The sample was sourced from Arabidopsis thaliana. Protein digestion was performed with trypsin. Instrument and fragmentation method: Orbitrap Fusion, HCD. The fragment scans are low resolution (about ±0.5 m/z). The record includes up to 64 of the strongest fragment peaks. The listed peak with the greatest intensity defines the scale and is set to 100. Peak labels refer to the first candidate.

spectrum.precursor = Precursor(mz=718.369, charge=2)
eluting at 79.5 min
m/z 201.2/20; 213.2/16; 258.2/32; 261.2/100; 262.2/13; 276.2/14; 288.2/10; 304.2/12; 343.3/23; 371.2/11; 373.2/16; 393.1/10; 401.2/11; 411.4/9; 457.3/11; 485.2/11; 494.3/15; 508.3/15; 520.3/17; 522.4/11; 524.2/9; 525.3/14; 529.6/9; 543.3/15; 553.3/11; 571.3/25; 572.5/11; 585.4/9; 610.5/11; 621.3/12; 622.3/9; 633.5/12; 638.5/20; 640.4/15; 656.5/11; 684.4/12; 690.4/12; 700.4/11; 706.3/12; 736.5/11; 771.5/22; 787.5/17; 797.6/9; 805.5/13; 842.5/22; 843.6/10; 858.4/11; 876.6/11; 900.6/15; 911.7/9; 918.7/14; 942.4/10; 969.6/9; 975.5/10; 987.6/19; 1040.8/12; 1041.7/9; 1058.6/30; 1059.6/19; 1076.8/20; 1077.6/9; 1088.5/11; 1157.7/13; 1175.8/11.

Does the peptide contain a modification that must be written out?
No, none to report.

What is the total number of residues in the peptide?
Its length is 14 residues.

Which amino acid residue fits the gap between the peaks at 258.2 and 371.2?
The spacing of 113.0 matches leucine or isoleucine (L/I), whose residue mass is 113.1.

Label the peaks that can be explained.
y2 +IE = 261.2, b2 +SL = 201.2, b3 +G = 258.2, b4 +L = 371.2, b6 +GD = 543.3, b7 +L = 656.5, b8 +D = 771.5, b12 = 1175.8, b6-H2O = 525.3, b7-H2O = 638.5, b9-H2O = 900.6, b10-H2O = 987.6, b11-H2O = 1058.6, b12-H2O = 1157.7, a4 or y3-NH3 = 343.3, b11-H2O M+1 = 1059.6

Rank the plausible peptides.
  SLGLGDLDFSAVIE 99%

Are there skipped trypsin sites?
It has none.

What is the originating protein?
Glyoxylate/succinic semialdehyde reductase 1 (GLYR1, Q9LSV0), residues 269 to 282; it is shared, with other genes numbering 2.

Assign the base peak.
At m/z 261.2: y2, corresponding to the last 2 residues (IE), charge 1+.